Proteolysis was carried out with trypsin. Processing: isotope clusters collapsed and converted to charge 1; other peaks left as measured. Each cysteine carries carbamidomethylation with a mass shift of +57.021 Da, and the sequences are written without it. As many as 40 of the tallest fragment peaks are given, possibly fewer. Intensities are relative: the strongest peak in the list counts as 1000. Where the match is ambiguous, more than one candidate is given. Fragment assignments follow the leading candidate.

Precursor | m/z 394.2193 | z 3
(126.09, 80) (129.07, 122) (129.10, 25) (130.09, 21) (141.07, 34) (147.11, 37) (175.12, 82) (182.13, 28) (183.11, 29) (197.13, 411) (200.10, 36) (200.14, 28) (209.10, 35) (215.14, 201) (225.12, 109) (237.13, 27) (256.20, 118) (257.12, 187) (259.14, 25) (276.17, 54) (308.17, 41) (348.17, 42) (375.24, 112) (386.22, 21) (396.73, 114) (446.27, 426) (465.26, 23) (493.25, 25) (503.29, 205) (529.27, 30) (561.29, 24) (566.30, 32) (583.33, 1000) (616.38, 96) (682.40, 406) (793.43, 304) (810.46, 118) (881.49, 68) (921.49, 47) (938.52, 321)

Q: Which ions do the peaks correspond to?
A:
175.12 y1 +R
276.17 y2 +T
375.24 y3 +V
446.27 y4 +A
583.33 y5 +H
682.40 y6 +V
810.46 y7 +Q
881.49 y8 +A
938.52 y9 +G
259.14 y2-NH3
566.30 y5-NH3
793.43 y7-NH3
396.73 y7-H2O++
921.49 y9-NH3
225.12 b2-H2O
215.14 a2
129.07 internal-GA
200.10 internal-AQ
209.10 internal-HA
237.13 internal-VH
257.12 internal-GAQ
308.17 internal-VHA

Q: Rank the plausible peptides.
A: ELGAQVHAVTR
Reliability: near certain, 99%

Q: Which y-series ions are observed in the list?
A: y1, y2, y3, y4, y5, y6, y7, y8 and y9.

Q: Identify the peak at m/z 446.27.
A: m/z 446.27 represents y4, namely the last 4 residues (AVTR), charge 1+.

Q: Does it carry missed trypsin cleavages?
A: None were missed.